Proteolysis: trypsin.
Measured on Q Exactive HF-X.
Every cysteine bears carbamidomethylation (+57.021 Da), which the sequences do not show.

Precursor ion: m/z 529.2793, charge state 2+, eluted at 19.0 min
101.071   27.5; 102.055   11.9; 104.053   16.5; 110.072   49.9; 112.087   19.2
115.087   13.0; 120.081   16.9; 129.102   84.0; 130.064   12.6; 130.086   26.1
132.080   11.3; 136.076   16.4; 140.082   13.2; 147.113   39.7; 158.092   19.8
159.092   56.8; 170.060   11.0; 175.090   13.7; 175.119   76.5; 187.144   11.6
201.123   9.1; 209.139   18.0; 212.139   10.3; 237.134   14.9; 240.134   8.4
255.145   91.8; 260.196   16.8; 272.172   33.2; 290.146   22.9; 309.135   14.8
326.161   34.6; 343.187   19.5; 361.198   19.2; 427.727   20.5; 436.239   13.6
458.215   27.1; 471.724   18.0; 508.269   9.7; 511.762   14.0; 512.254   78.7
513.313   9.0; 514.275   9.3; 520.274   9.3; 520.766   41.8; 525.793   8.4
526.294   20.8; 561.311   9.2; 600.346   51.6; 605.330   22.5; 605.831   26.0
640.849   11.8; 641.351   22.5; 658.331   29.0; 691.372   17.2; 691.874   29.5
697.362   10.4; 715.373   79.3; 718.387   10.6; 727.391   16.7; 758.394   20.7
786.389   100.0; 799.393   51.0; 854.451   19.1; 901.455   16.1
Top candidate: WRS(+27.99)SLQPR, likely, 80% or WRSS(+27.99)LQPR, unlikely, 5%
Same sequence; the site is what is uncertain.
Precursor neutral mass: 1056.544 Da
Annotation under the best match:
101.071   27.5 immonium Q; 102.055   11.9 ?; 104.053   16.5 ?; 110.072   49.9 ?; 112.087   19.2 immonium R-NH3
115.087   13.0 ?; 120.081   16.9 ?; 129.102   84.0 ?; 130.064   12.6 ?; 130.086   26.1 ?
132.080   11.3 ?; 136.076   16.4 ?; 140.082   13.2 ?; 147.113   39.7 ?; 158.092   19.8 y1-NH3
159.092   56.8 immonium W; 170.060   11.0 ?; 175.090   13.7 ?; 175.119   76.5 y1; 187.144   11.6 ?
201.123   9.1 SL internal; 209.139   18.0 ?; 212.139   10.3 ?; 237.134   14.9 ?; 240.134   8.4 ?
255.145   91.8 y2-NH3; 260.196   16.8 ?; 272.172   33.2 y2; 290.146   22.9 ?; 309.135   14.8 ?
326.161   34.6 b2-NH3; 343.187   19.5 b2; 361.198   19.2 ?; 427.727   20.5 y7-NH3++; 436.239   13.6 y7++
458.215   27.1 b3; 471.724   18.0 ?; 508.269   9.7 ?; 511.762   14.0 ?; 512.254   78.7 ?
513.313   9.0 y4; 514.275   9.3 ?; 520.274   9.3 p-H2O++; 520.766   41.8 p-NH3++; 525.793   8.4 ?
526.294   20.8 ?; 561.311   9.2 ?; 600.346   51.6 y5; 605.330   22.5 ?; 605.831   26.0 ?
640.849   11.8 ?; 641.351   22.5 ?; 658.331   29.0 b5; 691.372   17.2 ?; 691.874   29.5 ?
697.362   10.4 y6-H2O; 715.373   79.3 y6; 718.387   10.6 ?; 727.391   16.7 ?; 758.394   20.7 a6
786.389   100.0 b6; 799.393   51.0 ?; 854.451   19.1 y7-NH3; 901.455   16.1 ?